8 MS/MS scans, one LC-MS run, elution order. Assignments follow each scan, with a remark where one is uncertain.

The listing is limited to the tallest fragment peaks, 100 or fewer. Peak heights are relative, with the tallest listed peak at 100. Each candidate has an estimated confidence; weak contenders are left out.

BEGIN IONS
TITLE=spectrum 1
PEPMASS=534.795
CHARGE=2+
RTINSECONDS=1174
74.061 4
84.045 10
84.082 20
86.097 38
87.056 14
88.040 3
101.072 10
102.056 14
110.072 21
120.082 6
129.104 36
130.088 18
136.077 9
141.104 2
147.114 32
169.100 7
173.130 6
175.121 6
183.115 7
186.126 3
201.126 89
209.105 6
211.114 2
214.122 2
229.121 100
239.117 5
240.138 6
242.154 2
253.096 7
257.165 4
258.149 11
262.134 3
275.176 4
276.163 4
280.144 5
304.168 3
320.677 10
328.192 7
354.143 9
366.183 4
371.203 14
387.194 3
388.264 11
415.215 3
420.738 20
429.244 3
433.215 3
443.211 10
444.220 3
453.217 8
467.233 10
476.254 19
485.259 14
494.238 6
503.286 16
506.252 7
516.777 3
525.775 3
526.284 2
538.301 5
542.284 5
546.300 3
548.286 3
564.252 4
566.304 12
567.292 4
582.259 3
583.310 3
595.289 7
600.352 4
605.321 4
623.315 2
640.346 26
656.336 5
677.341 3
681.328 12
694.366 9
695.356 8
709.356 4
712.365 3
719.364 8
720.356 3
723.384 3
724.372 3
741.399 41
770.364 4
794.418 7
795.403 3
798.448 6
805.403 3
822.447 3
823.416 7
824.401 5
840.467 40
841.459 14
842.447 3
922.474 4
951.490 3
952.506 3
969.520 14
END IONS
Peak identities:
ion	m/z
y1	147.114
y2	275.176
y3	388.264
y4	503.286
y5	640.346
y5++	320.677
y6	741.399
y6++	371.203
y7	840.467
y7++	420.738
y8	969.520
y8++	485.259
b2	229.121
b3	328.192
b4	429.244
b5	566.304
b6	681.328
b7	794.418
b8	922.474
y1-H2O	129.104
y1-NH3	130.088
y2-H2O	257.165
y2-NH3	258.149
y5-NH3	623.315
y6-H2O	723.384
y6-NH3	724.372
y7-H2O	822.447
y8-H2O	951.490
y8-H2O++	476.254
b2-H2O	211.114
b5-H2O	548.286
a2	201.126
a5	538.301
prec-NH3++	526.284
internal-TH	239.117
internal-LQ	242.154
internal-HD	253.096
internal-THD	354.143
internal-HDL	366.183
internal-VTHD	453.217
internal-EVTH	467.233
internal-HDLQ	494.238
immonium T	74.061
immonium E-H2O	84.045
immonium K-NH3	84.082
immonium L/I	86.097
immonium D	88.040
immonium Q	101.072
immonium E	102.056
immonium H	110.072
Match: VEVTHDLQK
ID confidence: 0.99
Protein match: Serpin H1 (SERPINH1, P50454); Residues whose order the peaks leave open: none

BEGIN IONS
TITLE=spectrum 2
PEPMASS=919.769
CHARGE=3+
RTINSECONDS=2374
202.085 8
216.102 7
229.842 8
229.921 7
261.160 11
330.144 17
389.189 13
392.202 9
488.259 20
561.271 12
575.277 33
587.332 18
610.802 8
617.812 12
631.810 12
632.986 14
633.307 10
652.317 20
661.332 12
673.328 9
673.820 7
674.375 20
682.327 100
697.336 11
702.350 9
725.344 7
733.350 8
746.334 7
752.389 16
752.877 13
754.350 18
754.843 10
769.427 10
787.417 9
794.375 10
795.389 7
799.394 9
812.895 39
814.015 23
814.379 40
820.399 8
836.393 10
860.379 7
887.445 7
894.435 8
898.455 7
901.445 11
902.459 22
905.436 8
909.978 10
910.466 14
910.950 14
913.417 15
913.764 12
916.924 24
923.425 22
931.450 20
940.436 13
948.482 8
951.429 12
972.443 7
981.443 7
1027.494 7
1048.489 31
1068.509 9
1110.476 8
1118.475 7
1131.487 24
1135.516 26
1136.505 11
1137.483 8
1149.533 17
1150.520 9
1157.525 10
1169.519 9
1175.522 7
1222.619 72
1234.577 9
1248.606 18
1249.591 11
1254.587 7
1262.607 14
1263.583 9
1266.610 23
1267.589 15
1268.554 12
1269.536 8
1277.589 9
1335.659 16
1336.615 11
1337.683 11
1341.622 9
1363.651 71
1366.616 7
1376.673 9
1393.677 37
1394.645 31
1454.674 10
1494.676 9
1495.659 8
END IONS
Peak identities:
ion	m/z
y3	261.160
y4	392.202
y7	725.344
y9	940.436
y10	1068.509
y11	1169.519
y12	1266.610
y13	1363.651
y13++	682.327
y14	1494.676
y17++	901.445
y22++	1157.525
b2	202.085
b3	330.144
b11	1149.533
b11++	575.277
b12	1262.607
b12++	631.810
b13	1393.677
b13++	697.336
b15++	794.375
y12-H2O	1248.606
y13-H2O++	673.328
y13-NH3++	673.820
y15-H2O++	795.389
b16-NH3++	836.393
b24-NH3++	1268.554
prec-H2O+++	913.417
prec-NH3+++	913.764
Match: SNQLFNGHGGHIMPPTQSQFGEMGGK picked at isotope +1
ID confidence: 0.75

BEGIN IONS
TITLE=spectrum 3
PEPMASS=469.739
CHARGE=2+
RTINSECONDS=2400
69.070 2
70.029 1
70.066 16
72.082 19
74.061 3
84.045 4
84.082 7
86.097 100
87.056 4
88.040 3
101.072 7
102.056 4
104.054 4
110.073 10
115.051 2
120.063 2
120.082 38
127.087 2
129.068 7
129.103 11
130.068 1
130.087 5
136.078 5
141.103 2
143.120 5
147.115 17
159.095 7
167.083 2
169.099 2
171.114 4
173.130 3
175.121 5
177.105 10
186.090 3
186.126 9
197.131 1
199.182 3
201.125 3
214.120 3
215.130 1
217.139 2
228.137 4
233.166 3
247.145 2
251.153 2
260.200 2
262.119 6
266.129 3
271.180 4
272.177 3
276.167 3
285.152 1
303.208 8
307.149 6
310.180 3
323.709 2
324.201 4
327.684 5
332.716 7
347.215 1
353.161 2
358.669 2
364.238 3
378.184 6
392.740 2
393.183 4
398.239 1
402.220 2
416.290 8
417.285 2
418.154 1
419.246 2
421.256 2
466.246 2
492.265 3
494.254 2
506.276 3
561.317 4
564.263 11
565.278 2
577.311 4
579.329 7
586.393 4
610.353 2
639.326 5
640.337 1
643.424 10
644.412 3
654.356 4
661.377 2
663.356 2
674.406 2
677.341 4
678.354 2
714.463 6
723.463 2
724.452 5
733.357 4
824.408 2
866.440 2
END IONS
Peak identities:
ion	m/z
y1	147.115
y2	307.149
y3	378.184
y4	564.263
y5	677.341
y6	824.408
b2	115.051
b3	262.119
y1-H2O	129.103
y1-NH3	130.087
a2	87.056
internal-WAC(+57.02)	418.154
immonium K-NH3	84.082
immonium L/I	86.097
immonium F	120.082
immonium W	159.095
Match: GGFIWAC(+57.02)K
ID confidence: 0.85
Protein match: Isocitrate dehydrogenase [NADP] cytoplasmic (IDH1, O75874); Residues whose order the peaks leave open: none

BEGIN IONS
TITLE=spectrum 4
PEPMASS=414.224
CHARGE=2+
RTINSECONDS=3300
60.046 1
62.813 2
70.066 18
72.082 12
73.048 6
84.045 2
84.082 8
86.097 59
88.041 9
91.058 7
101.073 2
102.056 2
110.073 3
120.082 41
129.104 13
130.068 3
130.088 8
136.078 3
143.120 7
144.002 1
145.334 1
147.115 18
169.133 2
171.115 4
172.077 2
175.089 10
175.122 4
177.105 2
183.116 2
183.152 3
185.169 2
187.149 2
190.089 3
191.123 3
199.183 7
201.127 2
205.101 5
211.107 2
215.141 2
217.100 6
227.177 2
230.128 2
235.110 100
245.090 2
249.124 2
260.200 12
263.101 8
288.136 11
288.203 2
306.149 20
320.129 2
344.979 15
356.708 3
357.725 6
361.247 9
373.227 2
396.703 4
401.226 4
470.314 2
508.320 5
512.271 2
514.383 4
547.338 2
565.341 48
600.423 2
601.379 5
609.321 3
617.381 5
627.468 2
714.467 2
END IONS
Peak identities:
ion	m/z
y1	147.115
y2	260.200
y3	361.247
y4	508.320
y5	565.341
y6++	356.708
b2	263.101
b3	320.129
y1-H2O	129.104
y1-NH3	130.088
y5-H2O	547.338
b2-H2O	245.090
a1	88.041
a2	235.110
internal-FG-CO	177.105
internal-FG	205.101
internal-TI	215.141
internal-FT	249.124
internal-GFT-H2O	288.136
internal-GFT	306.149
immonium K-NH3	84.082
immonium L/I	86.097
immonium F	120.082
Match: DFGFTIK
ID confidence: 0.99
Protein match: LIM domain only protein 7 (LMO7, Q8WWI1); Residues whose order the peaks leave open: none

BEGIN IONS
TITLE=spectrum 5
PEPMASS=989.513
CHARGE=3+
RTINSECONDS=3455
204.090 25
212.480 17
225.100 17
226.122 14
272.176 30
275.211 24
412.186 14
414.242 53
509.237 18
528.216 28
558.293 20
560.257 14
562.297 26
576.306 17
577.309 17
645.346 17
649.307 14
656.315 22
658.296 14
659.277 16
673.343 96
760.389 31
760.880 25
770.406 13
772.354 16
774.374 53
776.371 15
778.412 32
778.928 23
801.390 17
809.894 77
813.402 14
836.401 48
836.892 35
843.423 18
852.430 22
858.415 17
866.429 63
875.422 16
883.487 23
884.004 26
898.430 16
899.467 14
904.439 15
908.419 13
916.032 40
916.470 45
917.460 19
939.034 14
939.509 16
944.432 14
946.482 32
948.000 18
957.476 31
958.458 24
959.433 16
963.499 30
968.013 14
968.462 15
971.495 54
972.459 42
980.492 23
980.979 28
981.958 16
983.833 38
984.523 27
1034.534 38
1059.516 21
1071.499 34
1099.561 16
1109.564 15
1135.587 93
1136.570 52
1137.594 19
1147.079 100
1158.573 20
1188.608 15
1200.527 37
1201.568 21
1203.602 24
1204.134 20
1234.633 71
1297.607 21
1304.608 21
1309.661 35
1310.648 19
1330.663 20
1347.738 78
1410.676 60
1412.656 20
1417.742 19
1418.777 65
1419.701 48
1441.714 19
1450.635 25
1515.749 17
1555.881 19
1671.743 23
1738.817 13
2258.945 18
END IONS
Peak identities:
ion	m/z
y2	275.211
y8	963.499
y9	1034.534
y10	1135.587
y11	1234.633
y12	1347.738
y13	1418.777
y14++	778.412
y16++	883.487
y17++	948.000
y21++	1147.079
y22++	1203.602
b5	560.257
b6	673.343
b7	770.406
b10	1071.499
b11	1200.527
b12	1297.607
b12++	649.307
b13	1410.676
b14++	774.374
b15++	809.894
b16++	866.429
b21++	1109.564
y8-NH3	946.482
y17-NH3++	939.509
b2-H2O	226.122
b4-NH3	412.186
b6-NH3	656.315
b18-H2O++	957.476
a6	645.346
Match: KDGQMLPGEDEPLHALVTANTMENVKK picked at isotope +1
ID confidence: 0.99
Protein match: Splicing factor 1 (SF1, Q15637); Residues whose order the peaks leave open: K1-M5, G8-D10, N20-T21, M22-V25

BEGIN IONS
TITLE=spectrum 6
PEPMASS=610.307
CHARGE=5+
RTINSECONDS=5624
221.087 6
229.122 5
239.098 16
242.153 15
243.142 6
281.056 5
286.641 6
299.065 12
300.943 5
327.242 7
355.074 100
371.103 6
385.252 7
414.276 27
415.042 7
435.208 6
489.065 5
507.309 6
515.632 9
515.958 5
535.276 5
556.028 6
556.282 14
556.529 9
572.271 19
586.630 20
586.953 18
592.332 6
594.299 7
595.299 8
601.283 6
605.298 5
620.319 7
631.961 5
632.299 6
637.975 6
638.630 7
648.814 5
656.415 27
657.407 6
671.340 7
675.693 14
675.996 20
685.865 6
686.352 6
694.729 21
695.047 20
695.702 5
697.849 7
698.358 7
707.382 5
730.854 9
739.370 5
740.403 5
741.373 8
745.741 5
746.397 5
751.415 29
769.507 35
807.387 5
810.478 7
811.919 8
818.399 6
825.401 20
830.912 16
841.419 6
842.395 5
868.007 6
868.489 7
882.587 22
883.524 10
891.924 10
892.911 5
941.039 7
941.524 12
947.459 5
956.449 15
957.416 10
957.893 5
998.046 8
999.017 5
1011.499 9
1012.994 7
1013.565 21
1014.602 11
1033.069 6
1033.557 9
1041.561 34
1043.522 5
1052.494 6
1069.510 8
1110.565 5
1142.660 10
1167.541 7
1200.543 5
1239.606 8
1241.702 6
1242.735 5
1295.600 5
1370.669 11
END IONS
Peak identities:
ion	m/z
y3	435.208
y4	572.271
y4++	286.641
y5	671.340
y6	818.399
y8	1052.494
y9	1167.541
y10	1295.600
y11++	697.849
y13++	811.919
y14++	891.924
y15++	956.449
y15+++	637.975
y16++	1012.994
b5	605.298
b21+++	825.401
y15-H2O++	947.459
b7-H2O	807.387
Match: AKFEEYGPVIEC(+57.02)DIVKDYAFVHMER picked at isotope +2
ID confidence: 0.90
Residues whose order the peaks leave open: A1-E5, Y6-V9, D13-I14, Y18-A19, M23-R25

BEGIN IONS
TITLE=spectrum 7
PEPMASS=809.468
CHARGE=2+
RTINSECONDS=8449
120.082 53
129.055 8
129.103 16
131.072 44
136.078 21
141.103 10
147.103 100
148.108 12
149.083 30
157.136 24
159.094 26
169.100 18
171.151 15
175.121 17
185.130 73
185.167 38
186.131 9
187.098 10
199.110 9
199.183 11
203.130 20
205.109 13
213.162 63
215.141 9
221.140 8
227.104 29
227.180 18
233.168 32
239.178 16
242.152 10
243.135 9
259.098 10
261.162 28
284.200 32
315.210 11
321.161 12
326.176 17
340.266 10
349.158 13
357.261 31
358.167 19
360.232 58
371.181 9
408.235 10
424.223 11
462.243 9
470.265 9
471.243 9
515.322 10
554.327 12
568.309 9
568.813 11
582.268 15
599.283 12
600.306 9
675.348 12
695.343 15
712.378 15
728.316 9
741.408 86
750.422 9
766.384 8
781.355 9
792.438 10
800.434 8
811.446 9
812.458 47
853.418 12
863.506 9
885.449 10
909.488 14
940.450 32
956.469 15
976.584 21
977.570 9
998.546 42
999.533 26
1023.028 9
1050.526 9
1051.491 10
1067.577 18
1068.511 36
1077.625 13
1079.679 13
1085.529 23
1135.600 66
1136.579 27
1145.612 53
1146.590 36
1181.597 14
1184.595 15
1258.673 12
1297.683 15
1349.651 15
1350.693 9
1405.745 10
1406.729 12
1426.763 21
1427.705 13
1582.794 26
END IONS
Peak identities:
ion	m/z
y5	515.322
y7	741.408
y8	812.458
y9	998.546
y10	1145.612
y11	1258.673
y12	1405.745
b2	213.162
b3	360.232
y1-H2O	129.103
a2	185.167
internal-FIF	408.235
immonium F	120.082
immonium W	159.094
Match: LVFIFWAPESAPLK
ID confidence: 0.99
Residues whose order the peaks leave open: L1-V2, P8-E9, S10-K14

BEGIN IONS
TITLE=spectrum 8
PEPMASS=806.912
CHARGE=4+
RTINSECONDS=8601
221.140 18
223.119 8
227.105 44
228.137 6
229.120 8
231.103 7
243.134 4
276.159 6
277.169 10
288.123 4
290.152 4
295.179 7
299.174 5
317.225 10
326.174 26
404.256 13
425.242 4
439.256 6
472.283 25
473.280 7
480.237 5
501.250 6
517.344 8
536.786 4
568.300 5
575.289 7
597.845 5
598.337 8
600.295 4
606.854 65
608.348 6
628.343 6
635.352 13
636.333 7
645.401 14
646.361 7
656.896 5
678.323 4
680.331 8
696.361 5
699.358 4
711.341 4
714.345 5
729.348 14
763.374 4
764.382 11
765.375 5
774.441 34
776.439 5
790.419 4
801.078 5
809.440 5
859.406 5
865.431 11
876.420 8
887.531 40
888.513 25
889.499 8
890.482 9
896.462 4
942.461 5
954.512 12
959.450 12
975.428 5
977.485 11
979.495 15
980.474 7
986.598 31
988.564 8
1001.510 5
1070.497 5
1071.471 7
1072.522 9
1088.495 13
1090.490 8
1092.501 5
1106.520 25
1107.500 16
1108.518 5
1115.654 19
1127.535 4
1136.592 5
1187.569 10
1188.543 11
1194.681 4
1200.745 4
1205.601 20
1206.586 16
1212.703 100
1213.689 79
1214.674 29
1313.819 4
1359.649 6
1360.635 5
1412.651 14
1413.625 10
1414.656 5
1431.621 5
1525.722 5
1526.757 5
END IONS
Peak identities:
ion	m/z
y2	276.159
y4	472.283
y5	635.352
y6	764.382
y7	865.431
y8	979.495
y12++	678.323
y13	1412.651
y14	1525.722
y14++	763.374
b3	290.152
b6	575.289
b10	1001.510
b11	1072.522
b14	1359.649
y9-H2O	1108.518
Match: AFAGDIANQLATDAVQILGGN(+0.98)GFNTEYPVEK
ID confidence: 0.50
Runners-up: AFAGDIANQLATDAVQILGGNGFN(+0.98)TEYPVEK (confidence 0.35)
Protein match: Medium-chain specific acyl-CoA dehydrogenase, mitochondrial (ACADM, P11310)

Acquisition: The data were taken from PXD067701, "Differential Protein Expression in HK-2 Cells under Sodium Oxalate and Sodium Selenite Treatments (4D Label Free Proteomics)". Sample organism: Homo sapiens. Experimental condition: strain: HK-2; material: cells. Digestion protease: trypsin. Fragment spectra were generated by HCD and measured on Q Exactive.